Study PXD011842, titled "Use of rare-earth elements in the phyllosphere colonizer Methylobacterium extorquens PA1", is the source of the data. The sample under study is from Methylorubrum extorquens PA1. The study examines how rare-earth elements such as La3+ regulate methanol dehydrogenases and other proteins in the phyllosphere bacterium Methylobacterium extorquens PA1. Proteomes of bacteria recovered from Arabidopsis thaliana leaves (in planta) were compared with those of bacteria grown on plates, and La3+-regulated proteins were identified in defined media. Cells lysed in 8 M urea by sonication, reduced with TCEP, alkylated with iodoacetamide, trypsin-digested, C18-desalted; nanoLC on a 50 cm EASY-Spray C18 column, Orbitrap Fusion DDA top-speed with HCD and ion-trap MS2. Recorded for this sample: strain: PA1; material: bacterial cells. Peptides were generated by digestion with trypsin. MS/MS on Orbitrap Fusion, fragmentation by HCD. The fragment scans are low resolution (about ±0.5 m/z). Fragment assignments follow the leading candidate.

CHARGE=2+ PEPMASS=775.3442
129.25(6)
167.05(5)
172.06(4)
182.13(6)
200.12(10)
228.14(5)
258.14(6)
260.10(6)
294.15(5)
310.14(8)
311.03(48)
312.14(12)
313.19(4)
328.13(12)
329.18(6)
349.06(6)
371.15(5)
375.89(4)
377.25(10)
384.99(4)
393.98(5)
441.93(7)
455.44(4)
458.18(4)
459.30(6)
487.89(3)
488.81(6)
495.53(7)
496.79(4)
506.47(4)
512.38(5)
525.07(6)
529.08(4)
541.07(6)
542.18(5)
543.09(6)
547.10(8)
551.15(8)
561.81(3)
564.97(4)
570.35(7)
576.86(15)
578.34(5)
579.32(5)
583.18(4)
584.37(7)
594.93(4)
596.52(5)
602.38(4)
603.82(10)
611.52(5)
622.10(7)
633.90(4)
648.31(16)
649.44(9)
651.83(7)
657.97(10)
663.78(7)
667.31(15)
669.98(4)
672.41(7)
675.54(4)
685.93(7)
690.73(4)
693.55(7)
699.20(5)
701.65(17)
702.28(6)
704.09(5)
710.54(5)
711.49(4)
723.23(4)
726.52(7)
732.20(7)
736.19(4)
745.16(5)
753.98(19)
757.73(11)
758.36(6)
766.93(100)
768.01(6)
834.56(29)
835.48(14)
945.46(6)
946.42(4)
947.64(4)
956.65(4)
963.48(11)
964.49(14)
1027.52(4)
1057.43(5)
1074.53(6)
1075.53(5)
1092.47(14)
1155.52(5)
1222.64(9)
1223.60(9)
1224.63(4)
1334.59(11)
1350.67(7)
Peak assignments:
ion	m/z
a2	172.06
b2-18	182.13
b2	200.12
y2-18	258.14
b3-18	310.14
b3-17	311.03
b3	328.13
y3	377.25
b4	459.30
b5-17	570.35
y6	648.31
y6 isotope	649.44
y8	834.56
y8 isotope	835.48
y9	963.48
b10-17	1027.52
y10-17	1074.53
b11-18	1155.52
y11	1222.64
y12	1350.67
Peptide: QAQMQEGEAAETEK
Probability: 0.99
Alternatives: none found
Chemical formula: C61H100N18O27S
Stretches of unproven order: Q1-A2, G7-E8, A9-E11, T12-K14